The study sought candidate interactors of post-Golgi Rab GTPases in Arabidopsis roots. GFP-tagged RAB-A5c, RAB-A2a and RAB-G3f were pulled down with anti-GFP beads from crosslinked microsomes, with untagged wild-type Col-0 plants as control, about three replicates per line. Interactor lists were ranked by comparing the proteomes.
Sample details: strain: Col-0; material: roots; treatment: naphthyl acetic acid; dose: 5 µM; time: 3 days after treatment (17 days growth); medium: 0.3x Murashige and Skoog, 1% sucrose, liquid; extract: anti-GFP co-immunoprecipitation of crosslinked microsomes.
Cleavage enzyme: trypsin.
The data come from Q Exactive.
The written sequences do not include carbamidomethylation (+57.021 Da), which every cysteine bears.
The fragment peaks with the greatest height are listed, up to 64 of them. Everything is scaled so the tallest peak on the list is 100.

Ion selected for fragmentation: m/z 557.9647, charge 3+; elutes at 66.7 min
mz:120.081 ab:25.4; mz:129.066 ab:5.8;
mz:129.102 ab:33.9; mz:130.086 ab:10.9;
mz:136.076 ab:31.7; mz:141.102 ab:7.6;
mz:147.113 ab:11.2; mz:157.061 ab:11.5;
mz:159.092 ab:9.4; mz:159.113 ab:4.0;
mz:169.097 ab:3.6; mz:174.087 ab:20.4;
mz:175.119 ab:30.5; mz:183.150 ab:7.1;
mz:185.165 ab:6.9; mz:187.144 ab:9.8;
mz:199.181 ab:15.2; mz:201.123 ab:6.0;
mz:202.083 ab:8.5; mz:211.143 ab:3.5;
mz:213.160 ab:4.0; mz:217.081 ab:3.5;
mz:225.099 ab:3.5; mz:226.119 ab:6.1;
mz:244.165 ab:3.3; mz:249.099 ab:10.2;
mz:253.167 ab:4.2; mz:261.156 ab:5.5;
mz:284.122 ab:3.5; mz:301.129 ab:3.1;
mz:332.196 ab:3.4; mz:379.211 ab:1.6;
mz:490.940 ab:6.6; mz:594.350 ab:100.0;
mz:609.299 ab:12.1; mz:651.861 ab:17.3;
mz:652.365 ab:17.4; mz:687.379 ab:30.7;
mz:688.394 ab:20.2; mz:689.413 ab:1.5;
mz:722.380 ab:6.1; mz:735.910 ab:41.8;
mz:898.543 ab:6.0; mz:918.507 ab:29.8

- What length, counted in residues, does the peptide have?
  Peptide length = 15 residues.

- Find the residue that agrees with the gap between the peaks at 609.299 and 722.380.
  The distance between the peaks is 113.081, which fits the residue mass of leucine or isoleucine (L/I), 113.084.

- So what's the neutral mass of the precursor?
  Take the m/z, subtract 1.00728, multiply what remains by 3, and you get 1670.872 Da.

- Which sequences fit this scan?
  1. NSPADIRPVLASFER (0.99)

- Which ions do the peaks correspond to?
  120.08 [imm F] | 141.10 [int PA-CO] | 169.10 [int PA] | 174.09 [a2] | 175.12 [y1] | 185.17 [int VL-CO] | 202.08 [b2] | 213.16 [int VL] | 226.12 [y3 2+] | 490.94 [y13 3+] | 594.35 [y10 2+] | 609.30 [y5] | 651.86 [y11 2+] | 652.37 [y11 2+ 13C] | 687.38 [y12 2+] | 722.38 [y6] | 735.91 [y13 2+] | 918.51 [y8]